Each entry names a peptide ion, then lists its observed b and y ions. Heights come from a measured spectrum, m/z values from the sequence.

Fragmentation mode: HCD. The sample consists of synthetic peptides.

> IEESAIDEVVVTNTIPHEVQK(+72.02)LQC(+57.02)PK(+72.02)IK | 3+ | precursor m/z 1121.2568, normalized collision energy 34
147.113 16 y1
243.134 100 b2
260.197 15 y2
372.177 28 b3
459.209 16 b4
530.246 31 b5
557.366 82 y4
758.357 9 b7
874.972 12 y13 2+

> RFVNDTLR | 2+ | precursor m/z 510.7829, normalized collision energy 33
175.119 92 y1
288.203 7 y2
304.177 10 b2
367.185 3 b6 2+
389.251 100 y3
403.245 8 b3
504.278 6 y4
517.288 11 b4
618.321 11 y5
632.315 97 b5
717.389 27 y6
733.363 45 b6
846.447 24 b7
864.457 42 y7

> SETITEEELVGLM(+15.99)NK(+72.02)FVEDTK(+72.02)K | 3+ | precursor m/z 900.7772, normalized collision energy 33
147.113 23 y1
217.082 55 b2
318.130 46 b3
347.229 37 y2
431.214 12 b4
448.277 20 y3
563.304 36 y4
692.346 70 y5
791.415 76 y6
919.389 11 b8
938.483 100 y7
1138.599 17 y8
1252.642 48 y9
1399.677 12 y10
1569.783 25 y12

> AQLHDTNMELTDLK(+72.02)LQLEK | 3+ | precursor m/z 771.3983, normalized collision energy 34
147.113 63 y1
200.103 28 b2
276.155 34 y2
283.140 7 b5 2+
313.187 7 b3
389.239 48 y3
450.246 12 b4
456.206 10 b8 2+
517.298 39 y4
520.727 10 b9 2+
565.273 17 b5
630.382 74 y5
666.321 16 b6
780.363 54 b7
830.498 66 y6
911.404 41 b8
943.582 32 y7
1040.447 100 b9
1057.046 10 y17 2+
1058.609 53 y8
1083.541 10 b18 2+
1153.531 21 b10
1159.657 54 y9
1272.741 30 y10
1369.605 14 b12
1482.689 13 b13

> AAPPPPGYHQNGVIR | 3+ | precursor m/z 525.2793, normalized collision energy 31
143.081 13 b2
175.119 23 y1
240.134 3 b3
279.672 1 y5 2+
288.203 3 y2
337.187 1 b4
343.701 3 y6 2+
387.271 1 y3
412.230 6 y7 2+
434.240 1 b5
444.293 7 y4
522.273 3 y9 2+
531.293 1 b6
558.336 12 y5
570.799 42 y10 2+
619.325 100 y11 2+
667.852 47 y12 2+
686.394 12 y6
716.378 11 y13 2+
823.453 2 y7
986.517 1 y8
1043.538 2 y9
1140.591 11 y10
1237.644 5 y11

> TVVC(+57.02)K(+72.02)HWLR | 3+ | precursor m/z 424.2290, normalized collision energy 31
175.119 100 y1
201.123 100 b2
288.203 33 y2
300.192 10 b3
330.673 9 b5 2+
460.222 12 b4
474.282 53 y3
486.248 1 y6 2+
535.782 7 y7 2+
611.341 36 y4
660.339 7 b5
811.457 36 y5

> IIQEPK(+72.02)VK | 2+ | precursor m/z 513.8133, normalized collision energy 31
147.113 25 y1
227.175 36 b2
246.181 10 y2
272.179 21 y4 2+
355.234 15 b3
391.226 2 b6 2+
400.729 5 y6 2+
446.297 7 y3
457.271 4 y7 2+
543.350 100 y4
672.393 21 y5
781.445 1 b6
800.451 82 y6
913.535 11 y7

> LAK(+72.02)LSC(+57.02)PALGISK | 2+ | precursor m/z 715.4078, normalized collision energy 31
147.113 34 y1
185.128 21 b2
234.145 29 y2
347.229 4 y3
385.245 100 b3
404.250 29 y4
498.329 1 b4
517.334 13 y5
588.372 8 y6
598.839 2 b11 2+
623.347 6 y11 2+
658.866 11 y12 2+
685.424 42 y7
745.391 11 b6
932.487 2 y9
1026.565 2 b9
1083.587 4 b10

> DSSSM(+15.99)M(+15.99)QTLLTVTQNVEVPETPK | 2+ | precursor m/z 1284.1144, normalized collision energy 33
147.113 13 y1
244.166 26 y2
345.213 18 y3
571.309 100 y5
1241.637 17 y11

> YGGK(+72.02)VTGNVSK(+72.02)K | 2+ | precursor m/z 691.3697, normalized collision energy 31
147.113 29 y1
221.092 12 b2
278.114 5 b3
347.229 23 y2
403.224 1 y7 2+
434.261 26 y3
478.230 35 b4
552.817 8 y9 2+
577.298 13 b5
647.372 5 y5
704.394 25 y6
805.441 100 y7
904.510 53 y8
948.479 6 b9
1104.626 5 y9
1161.647 1 y10
1218.669 10 y11